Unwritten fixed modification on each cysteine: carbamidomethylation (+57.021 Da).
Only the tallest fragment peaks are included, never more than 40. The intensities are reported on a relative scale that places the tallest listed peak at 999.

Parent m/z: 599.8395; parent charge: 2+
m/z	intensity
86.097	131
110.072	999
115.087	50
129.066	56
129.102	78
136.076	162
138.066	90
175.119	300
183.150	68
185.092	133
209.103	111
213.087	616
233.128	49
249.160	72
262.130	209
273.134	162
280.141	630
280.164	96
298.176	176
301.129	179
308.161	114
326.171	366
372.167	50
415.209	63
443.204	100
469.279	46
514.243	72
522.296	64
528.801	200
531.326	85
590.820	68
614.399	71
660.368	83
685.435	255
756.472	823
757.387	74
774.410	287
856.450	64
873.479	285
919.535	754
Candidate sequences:
* AAHYAANVIIR, firm, 99%
PTMs: none | Elemental formula: C54H87N17O14 | Calculated monoisotopic mass: 1197.6618 Da | Backbone bonds with an ion: 6 of 10 | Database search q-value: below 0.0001 | Residues whose order the peaks leave open: N7-I10
Annotated peaks:
86.097	131	imm(L/I)
110.072	999	imm(H)
115.087	50	a2
129.066	56	?
129.102	78	?
136.076	162	imm(Y)
138.066	90	?
175.119	300	y1
183.150	68	?
185.092	133	?
209.103	111	internal-AH
213.087	616	?
233.128	49	?
249.160	72	?
262.130	209	b3-H2O
273.134	162	internal-HY-CO
280.141	630	b3
280.164	96	?
298.176	176	?
301.129	179	internal-HY
308.161	114	?
326.171	366	?
372.167	50	internal-AHY
415.209	63	a4
443.204	100	b4
469.279	46	?
514.243	72	b5
522.296	64	?
528.801	200	y9++
531.326	85	?
590.820	68	?
614.399	71	y5
660.368	83	?
685.435	255	y6
756.472	823	y7
757.387	74	?
774.410	287	?
856.450	64	?
873.479	285	?
919.535	754	y8

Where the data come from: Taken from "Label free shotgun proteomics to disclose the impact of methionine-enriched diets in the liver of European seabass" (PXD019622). The sample material stems from Dicentrarchus labrax. The sample: material: liver; time: 85 days of feeding. Digest: trypsin. Instrument of acquisition: Q Exactive.